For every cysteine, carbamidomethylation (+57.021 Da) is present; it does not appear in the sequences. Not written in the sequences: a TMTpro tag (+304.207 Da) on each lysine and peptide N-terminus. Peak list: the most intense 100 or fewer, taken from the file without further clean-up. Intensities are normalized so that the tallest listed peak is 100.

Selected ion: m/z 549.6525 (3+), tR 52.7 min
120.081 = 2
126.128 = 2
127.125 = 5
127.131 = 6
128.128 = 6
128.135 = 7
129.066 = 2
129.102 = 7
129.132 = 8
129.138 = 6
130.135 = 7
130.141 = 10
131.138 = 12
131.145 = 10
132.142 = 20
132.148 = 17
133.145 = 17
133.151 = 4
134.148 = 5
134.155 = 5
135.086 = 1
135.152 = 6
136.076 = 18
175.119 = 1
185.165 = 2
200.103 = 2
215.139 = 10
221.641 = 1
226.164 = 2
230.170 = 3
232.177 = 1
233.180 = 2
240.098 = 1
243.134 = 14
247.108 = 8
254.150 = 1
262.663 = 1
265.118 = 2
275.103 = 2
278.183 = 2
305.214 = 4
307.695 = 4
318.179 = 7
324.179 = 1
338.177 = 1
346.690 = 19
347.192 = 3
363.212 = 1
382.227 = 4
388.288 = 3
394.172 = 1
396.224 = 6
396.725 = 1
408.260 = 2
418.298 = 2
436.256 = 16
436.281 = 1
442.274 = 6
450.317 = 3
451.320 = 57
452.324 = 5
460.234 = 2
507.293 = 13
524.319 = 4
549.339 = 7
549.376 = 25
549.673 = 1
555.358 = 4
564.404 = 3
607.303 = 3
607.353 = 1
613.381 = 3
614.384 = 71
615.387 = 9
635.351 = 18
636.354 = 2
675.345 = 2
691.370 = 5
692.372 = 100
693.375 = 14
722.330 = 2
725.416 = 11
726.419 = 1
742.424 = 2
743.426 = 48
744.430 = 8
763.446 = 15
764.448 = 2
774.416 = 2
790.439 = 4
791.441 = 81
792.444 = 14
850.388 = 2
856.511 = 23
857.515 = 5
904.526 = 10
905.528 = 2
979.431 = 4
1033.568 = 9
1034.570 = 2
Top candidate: MAQGVIEYK, moderate; alternatively MAQGVLEYK, very low
The sequence fits with Ile and with Leu.
Fragment matches under the best match: 451.320: y1 +K, 226.164: y1^2, 614.384: y2 +Y, 307.695: y2^2, 743.426: y3 +E, 856.511: y4 +I, 436.256: b1 +M, 507.293: b2 +A, 635.351: b3 +Q, 692.372: b4 +G, 791.441: b5 +V, 904.526: b6 +I, 1033.568: b7 +E, 725.416: y3-H2O, 363.212: y3-H2O^2, 675.345: b4-NH3, 774.416: b5-NH3, 408.260: a1, 607.353: a3, 763.446: a5, 200.103: int(AQ), 215.139: int(IE-CO), 243.134: int(IE), 136.076: imm(Y), 305.214: cleaved tag, 126.128: reporter ion, 127.125: reporter ion, 127.131: reporter ion, 128.128: reporter ion, 128.135: reporter ion, 129.132: reporter ion, 129.138: reporter ion, 130.135: reporter ion, 130.141: reporter ion, 131.138: reporter ion, 131.145: reporter ion, 132.142: reporter ion, 132.148: reporter ion, 133.145: reporter ion, 133.151: reporter ion, 134.148: reporter ion, 134.155: reporter ion, 135.152: reporter ion, 452.324: y1 iso1, 615.387: y2 iso1, 636.354: b3 iso1, 693.375: b4 iso1, 726.419: y3-H2O iso1, 744.430: y3 iso1, 764.448: a5 iso1, 792.444: b5 iso1, 857.515: y4 iso1, 905.528: b6 iso1, 1034.570: b7 iso1

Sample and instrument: Source species: Mus musculus. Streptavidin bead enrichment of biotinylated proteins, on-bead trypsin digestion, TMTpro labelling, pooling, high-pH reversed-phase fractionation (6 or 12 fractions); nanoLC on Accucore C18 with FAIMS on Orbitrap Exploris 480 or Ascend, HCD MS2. Recorded for this sample: extract: streptavidin-enriched biotinylated proteins; fraction: fraction 7. Cleaved with trypsin. Fragmentation | HCD.